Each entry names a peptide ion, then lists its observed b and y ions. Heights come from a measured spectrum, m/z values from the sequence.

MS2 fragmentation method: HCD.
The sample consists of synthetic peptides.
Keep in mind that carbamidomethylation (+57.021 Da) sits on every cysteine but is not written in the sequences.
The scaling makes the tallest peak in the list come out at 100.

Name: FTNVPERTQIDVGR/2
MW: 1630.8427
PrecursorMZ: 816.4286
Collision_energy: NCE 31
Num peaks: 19
175.119 15 y1
232.140 2 y2
249.123 4 b2
331.209 100 y3
363.166 19 b3
446.236 5 y4
462.235 5 b4
472.767 11 y8++
585.815 8 y10++
635.349 4 y11++
651.328 2 b11++
687.378 2 y6
692.371 2 y12++
788.426 3 y7
1073.537 2 b9
1186.621 2 b10
1301.648 77 b11
1400.717 2 b12
1457.738 5 b13

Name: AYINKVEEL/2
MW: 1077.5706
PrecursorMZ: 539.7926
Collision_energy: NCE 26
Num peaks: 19
132.102 26 y1
235.108 65 b2
261.145 6 y2
348.192 8 b3
390.187 2 y3
409.724 2 b7++
422.742 14 y7++
462.235 3 b4
474.245 3 b8++
489.255 3 y4
504.274 6 y8++
590.330 4 b5
617.350 11 y5
689.398 11 b6
731.393 65 y6
818.441 24 b7
844.477 100 y7
947.483 24 b8
1007.541 4 y8

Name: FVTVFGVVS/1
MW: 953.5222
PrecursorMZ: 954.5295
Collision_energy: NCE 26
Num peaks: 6
247.144 34 b2
348.192 74 b3
447.260 60 b4
508.277 60 y5
651.350 78 b6
750.419 100 b7

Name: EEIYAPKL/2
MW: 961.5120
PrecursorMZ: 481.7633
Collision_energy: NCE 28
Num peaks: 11
132.102 7 y1
259.092 33 b2
260.197 18 y2
296.179 6 y5++
352.721 10 y6++
357.250 100 y3
372.177 6 b3
428.287 71 y4
591.350 76 y5
704.434 32 y6
833.477 4 y7